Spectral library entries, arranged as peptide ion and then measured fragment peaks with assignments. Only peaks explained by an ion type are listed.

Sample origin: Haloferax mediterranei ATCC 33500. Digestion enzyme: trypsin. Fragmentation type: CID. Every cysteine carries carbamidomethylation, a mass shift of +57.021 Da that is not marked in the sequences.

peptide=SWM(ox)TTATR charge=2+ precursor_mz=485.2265
```text
1) 74.060 [1490] "immonium T"
2) 159.092 [633] "immonium W"
3) 175.121 [1311] "y1"
4) 246.124 [10000] "a2"
5) 256.106 [1332] "b2-H2O"
6) 274.117 [6238] "b2"
7) 347.202 [580] "y3"
8) 421.150 [1630] "b3"
9) 441.702 [1059] "y7²⁺"
10) 448.251 [1185] "y4"
11) 476.217 [1514] "precursor-H2O²⁺"
12) 549.296 [5810] "y5"
13) 632.334 [1644] "y6-CH4SO"
14) 696.329 [8444] "y6"
```
Estimated confidence: 99%

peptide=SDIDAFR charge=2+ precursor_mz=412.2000
```text
1) 60.044 [3706] "a1"
2) 86.097 [7959] "immonium L/I"
3) 203.066 [6167] "b2"
4) 393.220 [1230] "y3"
5) 431.172 [2286] "b4"
6) 508.246 [10000] "y4"
7) 621.329 [6489] "y5"
```
Estimated confidence: 90%

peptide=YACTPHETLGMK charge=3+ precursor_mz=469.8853
```text
1) 70.064 [607] "immonium P"
2) 74.059 [278] "y1²⁺"
3) 84.081 [420] "immonium K-NH3"
4) 86.097 [576] "immonium L/I"
5) 104.052 [470] "immonium M"
6) 130.088 [517] "y1-NH3"
7) 133.042 [481] "immonium C(cam)"
8) 136.076 [10000] "immonium Y"
9) 147.111 [1993] "y1"
10) 207.112 [3694] "a2"
11) 232.074 [888] "internal-AC"
12) 234.090 [285] "internal-CT-CO"
13) 235.110 [1885] "b2"
14) 262.086 [697] "internal-CT"
15) 335.177 [563] "y3"
16) 408.201 [630] "y7²⁺"
17) 456.732 [1856] "y8²⁺"
18) 498.253 [801] "y9-H2O²⁺"
19) 498.746 [259] "y9-NH3²⁺"
20) 507.258 [820] "y9²⁺"
21) 578.270 [287] "y10-H2O²⁺"
22) 578.757 [439] "y10-NH3²⁺"
23) 587.272 [4428] "y10²⁺"
24) 622.794 [5376] "y11²⁺"
25) 815.405 [253] "y7"
26) 912.459 [1565] "y8"
```
Estimated confidence: 99%

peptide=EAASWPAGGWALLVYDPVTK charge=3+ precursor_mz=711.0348
```text
1) 70.064 [572] "immonium P"
2) 72.080 [3328] "immonium V"
3) 86.096 [10000] "immonium L/I"
4) 136.076 [735] "immonium Y"
5) 159.089 [1083] "immonium W"
6) 183.075 [651] "b2-H2O"
7) 201.087 [1533] "b2"
8) 254.115 [641] "b3-H2O"
9) 272.123 [594] "b3"
10) 341.149 [607] "b4-H2O"
11) 359.160 [541] "b4"
12) 411.219 [532] "y7²⁺"
13) 444.276 [2593] "y4"
14) 527.222 [626] "b5-H2O"
15) 540.257 [649] "internal-PAGGWA"
16) 559.316 [795] "y5"
17) 722.372 [3794] "y6"
18) 793.923 [813] "y15²⁺"
19) 821.436 [3135] "y7"
20) 934.520 [1126] "y8"
21) 1047.599 [586] "y9"
22) 1066.489 [637] "b11-H2O"
23) 1084.478 [616] "b11"
24) 1197.560 [621] "b12"
```
Estimated confidence: 99%